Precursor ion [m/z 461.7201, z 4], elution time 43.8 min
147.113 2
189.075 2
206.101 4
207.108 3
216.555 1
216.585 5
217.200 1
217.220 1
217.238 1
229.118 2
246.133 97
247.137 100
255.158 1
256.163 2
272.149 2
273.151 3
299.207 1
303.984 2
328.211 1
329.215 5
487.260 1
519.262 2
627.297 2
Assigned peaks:
147.113	y1
627.297	y11++
519.262	y9++
229.118	b2
487.260	y9-CH4SO++
Hits:
#1 LDSFQDTGM[Oxidation]DHHALLK, probability 0.90
Monoisotopic mass: 1842.8570 Da
Bonds covered: 4 of 15
Taxon: Bos taurus
Observed mass: 1842.851 Da
Order taken from the database: L1-D2, S3-Q5, D6-T7, G8-L15

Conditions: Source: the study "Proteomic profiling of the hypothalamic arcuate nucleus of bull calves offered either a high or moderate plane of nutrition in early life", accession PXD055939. Taxon: Bos taurus. Experimental condition: material: hypothalamic arcuate nucleus. The digest was prepared with trypsin. Acquisition: HCD on Q Exactive HF.